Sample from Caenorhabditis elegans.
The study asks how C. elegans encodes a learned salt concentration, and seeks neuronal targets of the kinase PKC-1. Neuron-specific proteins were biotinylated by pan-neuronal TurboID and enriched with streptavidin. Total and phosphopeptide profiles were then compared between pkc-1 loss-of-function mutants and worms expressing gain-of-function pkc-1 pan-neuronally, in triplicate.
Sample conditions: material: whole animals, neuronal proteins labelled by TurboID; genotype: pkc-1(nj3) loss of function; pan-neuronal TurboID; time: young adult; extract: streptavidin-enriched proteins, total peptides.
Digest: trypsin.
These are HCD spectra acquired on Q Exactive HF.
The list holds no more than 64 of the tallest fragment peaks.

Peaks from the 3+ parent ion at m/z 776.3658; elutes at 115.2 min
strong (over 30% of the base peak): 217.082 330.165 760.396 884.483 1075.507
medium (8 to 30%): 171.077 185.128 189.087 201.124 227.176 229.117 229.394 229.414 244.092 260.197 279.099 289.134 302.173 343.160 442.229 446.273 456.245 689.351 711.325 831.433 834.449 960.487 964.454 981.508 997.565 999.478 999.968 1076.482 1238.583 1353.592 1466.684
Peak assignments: LA internal = 185.13 | a2 = 189.09 | DL-CO internal = 201.12 | b2 = 217.08 | DL internal = 229.12 | NE internal = 244.09 | y2 = 260.20 | DY internal = 279.10 | C(+57.02)K internal = 289.13 | a3 = 302.17 | b3 = 330.17 | y3 = 446.27 | y5 = 689.35 | y6 = 760.40 | y7 = 831.43 | y8 = 960.49 | y17++ = 999.48 | y9 = 1075.51 | y10 = 1238.58 | y11 = 1353.59 | y12 = 1466.68
Top candidate: TDLATAC(+57.02)KLDYDEAANEWLK (near certain, 99%)
Modifications: carbamidomethylation on C7; Elemental formula: C101H155N25O36S; Matched intensity: 70%; Source protein: STI1 domain-containing protein (hip-1, G5EE04); Protein positions: 204-223; Neutral mass: 2326.076 Da